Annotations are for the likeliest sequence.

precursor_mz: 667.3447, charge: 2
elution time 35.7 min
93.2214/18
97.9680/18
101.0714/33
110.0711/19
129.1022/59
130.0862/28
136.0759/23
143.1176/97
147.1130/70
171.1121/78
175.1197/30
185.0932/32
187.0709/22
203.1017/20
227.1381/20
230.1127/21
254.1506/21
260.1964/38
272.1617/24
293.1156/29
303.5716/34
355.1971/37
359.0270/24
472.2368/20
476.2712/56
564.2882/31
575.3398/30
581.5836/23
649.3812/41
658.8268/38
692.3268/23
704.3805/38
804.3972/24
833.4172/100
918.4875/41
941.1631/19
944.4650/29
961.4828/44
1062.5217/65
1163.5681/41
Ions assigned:
* 101.07 = immonium Q
* 129.10 = y1-H2O
* 130.09 = y1-NH3
* 143.12 = a2
* 147.11 = y1
* 171.11 = b2
* 185.09 = TT-H2O internal
* 203.10 = TT internal
* 230.11 = TQ internal
* 254.15 = b3-H2O
* 260.20 = y2
* 272.16 = b3
* 355.20 = b4-H2O
* 472.24 = y8-H2O^2
* 476.27 = y4
* 575.34 = y5
* 658.83 = prec-NH3^2
* 704.38 = y6
* 833.42 = y7
* 944.47 = y8-NH3
* 961.48 = y8
* 1062.52 = y9
* 1163.57 = y10
Peptide: GLTTQEEVSEIK - 0.99
Mods: none
Chemical formula: C56H96N14O23
Precursor error: -1.8 ppm
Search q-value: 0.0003
From protein: 2-oxoadipate dehydrogenase complex component E1 (DHTKD1, A0A3Q1M6S6)
Taxon: Bos taurus
Specificity: one end was not made by the enzyme
Stretches of unproven order: G1-L2, S9-E10

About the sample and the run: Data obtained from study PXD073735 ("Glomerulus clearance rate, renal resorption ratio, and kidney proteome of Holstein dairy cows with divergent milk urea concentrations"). Sample source (organism): Bos taurus. Conditions of this sample: strain: German Holstein; material: kidney cortex and medulla; medium: total mixed ration, 15% crude protein. Digestion enzyme: trypsin. These spectra were measured on Q Exactive HF.